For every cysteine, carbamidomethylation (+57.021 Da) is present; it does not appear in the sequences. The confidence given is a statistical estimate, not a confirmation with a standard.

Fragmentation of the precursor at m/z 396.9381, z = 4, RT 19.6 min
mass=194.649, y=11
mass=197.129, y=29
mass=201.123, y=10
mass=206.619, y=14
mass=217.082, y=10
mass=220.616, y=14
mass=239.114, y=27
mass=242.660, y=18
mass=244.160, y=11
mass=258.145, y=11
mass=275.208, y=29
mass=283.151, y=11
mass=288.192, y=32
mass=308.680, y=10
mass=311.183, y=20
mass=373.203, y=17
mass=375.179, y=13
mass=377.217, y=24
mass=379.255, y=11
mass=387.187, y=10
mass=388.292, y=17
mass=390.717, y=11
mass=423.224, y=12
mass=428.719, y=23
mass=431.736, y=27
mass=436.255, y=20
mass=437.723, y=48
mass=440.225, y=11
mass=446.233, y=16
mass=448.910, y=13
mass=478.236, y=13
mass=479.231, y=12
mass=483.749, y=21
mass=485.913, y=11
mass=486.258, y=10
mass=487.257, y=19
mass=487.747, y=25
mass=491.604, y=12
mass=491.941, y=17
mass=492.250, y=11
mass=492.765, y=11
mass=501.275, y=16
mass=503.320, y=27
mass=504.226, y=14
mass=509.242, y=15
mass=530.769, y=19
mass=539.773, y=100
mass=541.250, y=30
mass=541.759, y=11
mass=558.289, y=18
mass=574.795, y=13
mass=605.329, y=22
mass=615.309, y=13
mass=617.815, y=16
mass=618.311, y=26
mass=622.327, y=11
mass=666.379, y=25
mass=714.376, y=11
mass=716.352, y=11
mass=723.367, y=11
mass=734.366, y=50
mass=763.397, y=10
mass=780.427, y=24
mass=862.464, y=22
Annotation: 194.649 -> y3^2; 275.208 -> y2; 311.183 -> b3-CH4SO; 375.179 -> b3; 388.292 -> y3; 390.717 -> y6^2; 440.225 -> b4-CH4SO; 446.233 -> y7-H2O^2; 483.749 -> y8^2; 503.320 -> y4; 504.226 -> b4; 666.379 -> y5; 763.397 -> y6-NH3; 780.427 -> y6
Ranked matches:
- M[Oxidation]RAEDGENYDIKK | 0.99
Modifications: oxidation on M1 | Precursor mass error: -1.1 ppm | Cleavages seen: 8 of 12 | From protein: Tubulin-specific chaperone A (TBCA, O75347) | Protein positions: 40-52 | Organism: Homo sapiens | Precursor neutral mass: 1583.723 Da
Probable second peptide in the scan: ISEKEEVTTR (3+), giving 201.123 -> b2; 377.217 -> y3; 605.329 -> y5; 716.352 -> b6; 734.366 -> y6; 862.464 -> y7

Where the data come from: The biological material was derived from Homo sapiens. Sample conditions: health: colorectal cancer. The sample was digested using trypsin. Acquired on Q Exactive with HCD.